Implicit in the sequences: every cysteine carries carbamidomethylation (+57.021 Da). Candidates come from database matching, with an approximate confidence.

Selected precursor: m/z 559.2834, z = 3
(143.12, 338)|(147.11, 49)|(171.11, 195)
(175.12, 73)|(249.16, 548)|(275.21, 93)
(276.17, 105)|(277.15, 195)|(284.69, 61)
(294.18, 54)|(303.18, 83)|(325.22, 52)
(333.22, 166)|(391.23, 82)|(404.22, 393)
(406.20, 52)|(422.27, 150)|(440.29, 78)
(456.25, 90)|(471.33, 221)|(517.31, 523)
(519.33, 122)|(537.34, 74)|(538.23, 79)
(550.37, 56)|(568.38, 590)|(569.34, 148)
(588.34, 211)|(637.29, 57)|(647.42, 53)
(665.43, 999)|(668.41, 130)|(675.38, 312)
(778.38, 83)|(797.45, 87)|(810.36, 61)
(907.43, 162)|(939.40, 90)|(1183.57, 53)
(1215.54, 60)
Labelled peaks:
y1: 175.12
y2: 276.17
b4: 456.25
y4: 538.23
b5: 569.34
y5: 637.29
b6: 668.41
b7: 797.45
Best candidate: IRADIVENQVM[Oxidation]DTR
Certainty: probable
Molecular formula: C68H118N22O25S | Theoretical neutral mass: 1674.8359 Da | Intensity explained: 11% | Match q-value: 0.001 | Protein's organism: Mus musculus | Residues the ladder does not order: I1-D4, N8-Q9, M11-D12

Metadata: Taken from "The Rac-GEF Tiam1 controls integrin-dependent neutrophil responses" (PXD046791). Sample species: Mus musculus. Sample details: material: neutrophils; treatment: fMLP; bait GST-Rac1-G15A; extract: GST-Rac1-G15A pull-down, high-pH reversed-phase fractions. The peptides result from digestion with trypsin. Instrument: Orbitrap Fusion Lumos (fragmentation by HCD).